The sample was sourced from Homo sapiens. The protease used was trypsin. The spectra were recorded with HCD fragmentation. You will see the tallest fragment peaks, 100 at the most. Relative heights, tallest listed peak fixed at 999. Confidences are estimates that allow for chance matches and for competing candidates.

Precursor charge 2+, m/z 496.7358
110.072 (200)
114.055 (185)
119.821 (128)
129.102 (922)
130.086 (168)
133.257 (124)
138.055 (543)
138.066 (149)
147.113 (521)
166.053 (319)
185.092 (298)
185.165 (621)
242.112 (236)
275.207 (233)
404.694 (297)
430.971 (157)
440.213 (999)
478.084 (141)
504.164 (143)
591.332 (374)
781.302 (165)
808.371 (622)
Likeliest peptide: [+42.0106]-AAGC[+57.0215]C[+57.0215]GVKK
Probability: 99%
Modified residues: acetylation on the N-terminus, carbamidomethylation on C4 and carbamidomethylation on C5
Chemical formula: C39H69N13O13S2
Observed mass: 991.457 Da
Order not shown by the fragments: C5-V7
Identified fragments:
mz,ion
440.213,y8(2+)
129.102,y1-H2O
808.371,y7
147.113,y1
591.332,y5
185.092,b2
404.694,y7(2+)
242.112,b3
275.207,y2
114.055,b1
130.086,y1-NH3